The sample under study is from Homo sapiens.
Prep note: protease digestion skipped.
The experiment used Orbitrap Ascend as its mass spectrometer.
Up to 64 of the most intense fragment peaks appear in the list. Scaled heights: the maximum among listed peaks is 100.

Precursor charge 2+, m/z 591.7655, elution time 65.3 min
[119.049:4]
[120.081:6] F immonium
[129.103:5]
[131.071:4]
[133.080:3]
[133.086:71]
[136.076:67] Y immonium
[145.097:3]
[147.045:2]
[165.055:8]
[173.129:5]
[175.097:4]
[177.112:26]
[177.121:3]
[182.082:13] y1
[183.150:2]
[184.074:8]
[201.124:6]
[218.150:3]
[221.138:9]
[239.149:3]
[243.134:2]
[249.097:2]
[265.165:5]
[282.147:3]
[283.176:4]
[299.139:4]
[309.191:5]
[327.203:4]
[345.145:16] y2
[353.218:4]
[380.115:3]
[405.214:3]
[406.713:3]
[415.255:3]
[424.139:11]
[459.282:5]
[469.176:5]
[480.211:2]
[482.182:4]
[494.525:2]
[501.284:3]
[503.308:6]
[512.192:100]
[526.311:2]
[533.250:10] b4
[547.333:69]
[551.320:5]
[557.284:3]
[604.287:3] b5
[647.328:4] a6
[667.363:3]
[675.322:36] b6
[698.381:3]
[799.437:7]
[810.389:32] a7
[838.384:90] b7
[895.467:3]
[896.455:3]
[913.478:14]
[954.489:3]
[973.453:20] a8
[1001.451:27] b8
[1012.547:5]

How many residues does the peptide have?
The peptide is 9 residues long.

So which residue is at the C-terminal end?
Tyrosine (Y).

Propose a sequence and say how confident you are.
- RFNDAAYYY, confident

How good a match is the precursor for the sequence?
+1.9 ppm, based on a calculated m/z of 591.7644.

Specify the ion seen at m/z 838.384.
Assignment for m/z 838.384: b7, i.e. the first 7 residues (RFNDAAY), charge 1+.

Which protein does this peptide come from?
Intraflagellar transport protein 122 homolog (IFT122, Q9HBG6), residues 910 to 918.